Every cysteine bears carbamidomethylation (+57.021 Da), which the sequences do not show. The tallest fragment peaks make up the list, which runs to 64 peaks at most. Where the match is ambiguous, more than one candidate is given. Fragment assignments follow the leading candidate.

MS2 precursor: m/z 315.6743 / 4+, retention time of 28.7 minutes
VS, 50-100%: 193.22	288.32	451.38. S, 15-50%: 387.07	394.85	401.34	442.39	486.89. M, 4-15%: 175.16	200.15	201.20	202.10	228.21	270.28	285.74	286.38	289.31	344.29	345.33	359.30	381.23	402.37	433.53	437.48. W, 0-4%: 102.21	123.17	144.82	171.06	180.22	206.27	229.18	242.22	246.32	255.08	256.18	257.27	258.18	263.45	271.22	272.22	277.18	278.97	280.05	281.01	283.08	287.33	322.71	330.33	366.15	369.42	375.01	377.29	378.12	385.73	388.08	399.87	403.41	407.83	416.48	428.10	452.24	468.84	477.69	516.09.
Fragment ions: 175.16 is y1 +R, 288.32 is y2 +L, 359.30 is y3 +A, 451.38 is b7++, 486.89 is b8++ +A, 442.39 is b7-H2O++
Leading candidate: TQKEREEALR
Match probability: 80%
Other contenders: none
Neutral mass: 1258.668 Da

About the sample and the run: Sample origin: Drosophila melanogaster. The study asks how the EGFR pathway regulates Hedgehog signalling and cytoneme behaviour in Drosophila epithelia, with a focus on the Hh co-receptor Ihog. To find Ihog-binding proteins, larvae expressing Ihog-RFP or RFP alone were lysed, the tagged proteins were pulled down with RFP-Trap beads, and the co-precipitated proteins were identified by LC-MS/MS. The sample: material: whole larvae; genotype: act-Gal4, Gal80ts > UAS-Ihog-RFP; treatment: RFP-Trap pull-down of Ihog-RFP; time: 18 h transgene expression; extract: RFP-Trap immunoprecipitate. Protease: trypsin. The measurements used LTQ Orbitrap Velos as the mass spectrometer and CID for fragmentation. Fragment tolerance: 0.5 m/z.